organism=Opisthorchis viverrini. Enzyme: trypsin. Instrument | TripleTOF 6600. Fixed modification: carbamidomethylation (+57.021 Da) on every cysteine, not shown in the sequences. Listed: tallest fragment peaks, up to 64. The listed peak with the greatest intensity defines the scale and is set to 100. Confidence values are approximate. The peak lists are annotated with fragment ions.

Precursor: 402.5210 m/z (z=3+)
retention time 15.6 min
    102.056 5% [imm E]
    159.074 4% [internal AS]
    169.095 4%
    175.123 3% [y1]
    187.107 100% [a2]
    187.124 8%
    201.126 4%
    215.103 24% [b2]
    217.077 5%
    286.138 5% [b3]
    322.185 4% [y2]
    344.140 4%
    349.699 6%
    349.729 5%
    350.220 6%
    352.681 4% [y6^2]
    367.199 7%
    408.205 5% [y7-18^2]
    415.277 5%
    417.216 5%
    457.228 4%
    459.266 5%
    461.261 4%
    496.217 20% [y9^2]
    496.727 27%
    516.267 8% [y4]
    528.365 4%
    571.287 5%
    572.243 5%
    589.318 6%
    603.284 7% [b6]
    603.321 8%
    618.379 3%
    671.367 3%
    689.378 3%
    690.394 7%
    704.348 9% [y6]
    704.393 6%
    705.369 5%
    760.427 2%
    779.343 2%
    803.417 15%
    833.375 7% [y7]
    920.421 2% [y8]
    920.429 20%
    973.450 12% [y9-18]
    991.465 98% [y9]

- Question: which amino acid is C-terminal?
  Residue: arginine (R).

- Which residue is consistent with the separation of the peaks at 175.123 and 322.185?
  Gap: 147.062 | Match: phenylalanine (F) | Residue mass: 147.068

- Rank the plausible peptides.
  DVASETSGHFR
Match confidence: very strong
Could also be: -

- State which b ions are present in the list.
  b2, b3 and b6.